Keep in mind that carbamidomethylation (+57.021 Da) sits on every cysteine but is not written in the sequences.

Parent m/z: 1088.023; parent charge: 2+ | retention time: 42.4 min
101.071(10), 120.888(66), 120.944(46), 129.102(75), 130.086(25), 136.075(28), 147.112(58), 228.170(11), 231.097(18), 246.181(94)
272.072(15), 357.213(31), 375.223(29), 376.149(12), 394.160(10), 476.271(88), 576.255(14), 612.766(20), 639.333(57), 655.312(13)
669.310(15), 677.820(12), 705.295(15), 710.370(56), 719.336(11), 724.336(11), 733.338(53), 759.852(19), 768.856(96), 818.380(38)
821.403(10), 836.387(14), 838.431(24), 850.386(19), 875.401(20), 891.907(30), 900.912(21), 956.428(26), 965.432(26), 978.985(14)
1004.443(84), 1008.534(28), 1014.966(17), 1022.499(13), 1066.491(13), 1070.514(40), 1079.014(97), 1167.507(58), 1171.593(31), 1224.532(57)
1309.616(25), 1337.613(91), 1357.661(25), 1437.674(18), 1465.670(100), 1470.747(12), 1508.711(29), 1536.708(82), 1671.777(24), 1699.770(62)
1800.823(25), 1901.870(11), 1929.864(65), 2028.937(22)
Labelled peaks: y1 (147.112), y2 (246.181), y3 (375.223), y4 (476.271), y5 (639.333), y6 (710.370), y7 (838.431), y9 (1008.534), y10 (1171.593), y12 (1357.661), y13 (1470.747), y18^2 (978.985), y19^2 (1022.499), b6 (576.255), b7 (705.295), b8 (818.380), b9 (875.401), b10 (1004.443), b11 (1167.507), b12 (1224.532), b12^2 (612.766), b13 (1337.613), b13^2 (669.310), b14 (1465.670), b14^2 (733.338), b15 (1536.708), b15^2 (768.856), b16 (1699.770), b16^2 (850.386), b17 (1800.823), b17^2 (900.912), b18 (1929.864), b18^2 (965.432), b19 (2028.937), b19^2 (1014.966), y1-H2O (129.102), y1-NH3 (130.086), y2-H2O (228.170), y3-H2O (357.213), y7-NH3 (821.403), b14-H2O^2 (724.336), b15-H2O^2 (759.852), b17-H2O^2 (891.907), b18-H2O^2 (956.428), a13 (1309.616), a14 (1437.674), a15 (1508.711), a16 (1671.777), a18 (1901.870), prec-H2O^2 (1079.014), int(TE) (231.097), int(YTE-H2O) (376.149), int(YTE) (394.160), Q immonium (101.071), Y immonium (136.075)
Potential peptides: {"MSGSGRELGEYGLQAYTEVK": 0.99}
PTMs: none
Elemental formula: C93H147N25O33S
Theoretical neutral mass: 2174.0314 Da
Share of listed intensity explained: 90%
Backbone bonds with an ion: 16 of 19
Precursor neutral mass: 2174.031 Da

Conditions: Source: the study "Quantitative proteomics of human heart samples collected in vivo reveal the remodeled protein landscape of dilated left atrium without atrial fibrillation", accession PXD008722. Organism: Homo sapiens. Deep label-free proteomics of cardiac biopsies taken during mitral valve surgery from patients with mitral valve regurgitation and dilated left atrium but no atrial fibrillation, comparing right atrium, left atrium and left ventricle. These runs cover only right atrial biopsies from three individuals, each pre-fractionated into 12 high-pH fractions. The enzyme used for digestion was trypsin. Acquisition details: instrument Q Exactive, fragmentation HCD.